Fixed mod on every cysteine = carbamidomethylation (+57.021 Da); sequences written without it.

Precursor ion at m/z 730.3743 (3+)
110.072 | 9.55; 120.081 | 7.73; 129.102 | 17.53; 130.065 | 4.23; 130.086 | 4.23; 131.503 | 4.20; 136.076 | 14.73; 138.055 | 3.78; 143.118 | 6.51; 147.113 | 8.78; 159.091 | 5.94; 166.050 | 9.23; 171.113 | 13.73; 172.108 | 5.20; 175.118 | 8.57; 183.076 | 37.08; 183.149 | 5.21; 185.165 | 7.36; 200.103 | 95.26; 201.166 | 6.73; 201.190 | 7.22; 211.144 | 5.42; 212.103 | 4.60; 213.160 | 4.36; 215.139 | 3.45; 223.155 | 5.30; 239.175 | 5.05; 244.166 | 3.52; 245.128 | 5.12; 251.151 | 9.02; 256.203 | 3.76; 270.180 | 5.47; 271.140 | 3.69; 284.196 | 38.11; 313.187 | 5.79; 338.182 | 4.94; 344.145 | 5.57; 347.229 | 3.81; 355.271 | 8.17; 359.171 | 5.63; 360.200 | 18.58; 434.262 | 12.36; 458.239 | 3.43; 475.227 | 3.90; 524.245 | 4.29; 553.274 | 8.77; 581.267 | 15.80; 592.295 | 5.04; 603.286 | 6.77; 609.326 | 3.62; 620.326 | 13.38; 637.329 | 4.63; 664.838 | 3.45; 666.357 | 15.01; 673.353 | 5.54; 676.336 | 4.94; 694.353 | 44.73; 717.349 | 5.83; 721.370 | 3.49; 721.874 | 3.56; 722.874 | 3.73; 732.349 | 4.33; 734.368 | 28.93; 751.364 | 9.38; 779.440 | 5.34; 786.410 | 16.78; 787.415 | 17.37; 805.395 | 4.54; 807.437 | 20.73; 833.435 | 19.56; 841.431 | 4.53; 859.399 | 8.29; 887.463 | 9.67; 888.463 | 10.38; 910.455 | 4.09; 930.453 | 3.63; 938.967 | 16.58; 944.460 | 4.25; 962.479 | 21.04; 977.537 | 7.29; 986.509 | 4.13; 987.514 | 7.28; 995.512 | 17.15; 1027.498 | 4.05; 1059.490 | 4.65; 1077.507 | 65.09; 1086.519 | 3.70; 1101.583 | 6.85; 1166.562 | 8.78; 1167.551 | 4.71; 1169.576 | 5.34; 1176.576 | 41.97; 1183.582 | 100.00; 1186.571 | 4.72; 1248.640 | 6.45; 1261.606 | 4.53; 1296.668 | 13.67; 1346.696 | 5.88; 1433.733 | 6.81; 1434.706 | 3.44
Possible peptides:
1. AQIGGESLHIPNLQQQDQGR (99%)
Mods: none
Molecular formula: C91H149N31O32
Mass error: +1.2 ppm
Backbone bonds with an ion: 12 of 19
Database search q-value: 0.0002
Source protein: Basement membrane-specific heparan sulfate proteoglycan core protein (GEV33_012193, A0A8J6HA11)
Observed mass: 2188.101 Da
Residues the ladder does not order: A1-Q2, G5-L8, N12-L13, Q18-G19
Fragment assignments: 110.07: immonium H, 172.11: a2, 175.12: y1, 183.08: b2-NH3, 200.10: b2, 313.19: b3, 338.18: int SLH, 360.20: y3, 475.23: y4, 592.30: y10++, 603.29: y5, 721.37: b14-NH3++, 721.87: b14-NH3++ iso1, 859.40: y7, 910.46: y16++, 930.45: y17-NH3++, 938.97: y17++, 986.51: y18-H2O++, 995.51: y18++, 1086.52: y9, 1166.56: y10-NH3, 1183.58: y10, 1296.67: y11, 1433.73: y12

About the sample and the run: organism=Tenebrio molitor. Sample conditions: material: ovary; time: 1 days post-eclosion. Proteolytic enzyme: trypsin. Recorded with HCD fragmentation (instrument: Q Exactive HF).